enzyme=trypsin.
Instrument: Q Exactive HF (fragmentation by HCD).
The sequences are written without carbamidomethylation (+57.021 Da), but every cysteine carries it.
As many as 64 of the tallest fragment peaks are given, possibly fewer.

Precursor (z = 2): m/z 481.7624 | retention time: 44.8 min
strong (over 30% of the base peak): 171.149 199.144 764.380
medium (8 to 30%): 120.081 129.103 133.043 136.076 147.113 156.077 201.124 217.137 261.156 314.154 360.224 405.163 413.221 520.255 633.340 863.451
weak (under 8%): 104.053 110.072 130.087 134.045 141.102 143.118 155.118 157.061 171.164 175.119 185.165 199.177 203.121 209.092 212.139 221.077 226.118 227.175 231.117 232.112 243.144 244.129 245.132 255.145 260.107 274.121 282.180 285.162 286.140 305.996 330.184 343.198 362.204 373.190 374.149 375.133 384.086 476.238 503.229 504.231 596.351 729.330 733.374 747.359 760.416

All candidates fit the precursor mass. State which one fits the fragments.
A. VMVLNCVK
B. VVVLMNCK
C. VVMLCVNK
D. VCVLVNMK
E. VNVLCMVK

C, VVMLCVNK.

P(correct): 99%
Assigned peaks:
y1+ 147.113
y2+ 261.156
y3+ 360.224
y4+ 520.255
y5+ 633.340
y6+ 764.380
y7+ 863.451
b2+ 199.144
b3+ 330.184
y1-H2O+ 129.103
y1-NH3+ 130.087
y2-H2O+ 243.144
y2-NH3+ 244.129
y3-NH3+ 343.198
y4-NH3+ 503.229
y6-NH3+ 747.359
a2+ 171.149
VM-CO internal 203.121
ML-CO internal 217.137
VM internal 231.117
CV-CO internal 232.112
ML internal 245.132
CV internal 260.107
LC internal 274.121
LCV internal 373.190
CVN internal 374.149
MLC internal 405.163
VMLC internal 504.231
imm M 104.053
imm C(cam) 133.043